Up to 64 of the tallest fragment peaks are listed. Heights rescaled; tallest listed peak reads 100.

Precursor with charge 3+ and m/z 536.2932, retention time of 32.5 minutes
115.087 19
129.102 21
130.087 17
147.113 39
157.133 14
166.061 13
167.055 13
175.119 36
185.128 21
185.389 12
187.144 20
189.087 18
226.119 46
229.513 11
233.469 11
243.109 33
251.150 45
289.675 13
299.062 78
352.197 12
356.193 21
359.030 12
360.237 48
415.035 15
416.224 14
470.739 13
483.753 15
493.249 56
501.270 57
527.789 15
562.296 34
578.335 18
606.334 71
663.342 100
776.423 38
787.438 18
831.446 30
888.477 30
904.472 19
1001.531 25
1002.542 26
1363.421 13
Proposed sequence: IHNQIPQITSDGKR 99%
Modified residues: none | Calculated mass: 1605.8587 Da | Precursor error: -0.6 ppm | Matched intensity: 62% | Bonds covered: 9 of 13 | From protein: ATP-dependent RNA helicase DDX1 (DDX1, Q0IIK5) | Protein's organism: Bos taurus | Precursor neutral mass: 1605.858 Da | Order taken from the database: I1-H2, N3-Q4, S10-D11, G12-K13
Explained peaks:
175.12  y_1
189.09  int. TS
226.12  int. PQ
243.11  int. NQ
251.15  b_2
352.20  b_6²⁺
356.19  int. NQI
360.24  y_3
416.22  b_7²⁺
493.25  b_4
501.27  y_9²⁺
562.30  y_5
606.33  b_5
663.34  y_6
776.42  y_7
831.45  b_7
904.47  y_8
1001.53  y_9
1002.54  y_9+i

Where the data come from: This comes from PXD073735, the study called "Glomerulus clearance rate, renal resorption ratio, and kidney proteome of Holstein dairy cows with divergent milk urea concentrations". Sample origin: Bos taurus. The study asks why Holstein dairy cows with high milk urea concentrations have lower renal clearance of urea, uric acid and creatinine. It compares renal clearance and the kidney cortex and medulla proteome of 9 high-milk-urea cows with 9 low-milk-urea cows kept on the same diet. Recorded for this sample: strain: German Holstein; material: kidney cortex and medulla; medium: total mixed ration, 15% crude protein. The proteins were cleaved with trypsin. The experiment used Q Exactive HF as its mass spectrometer.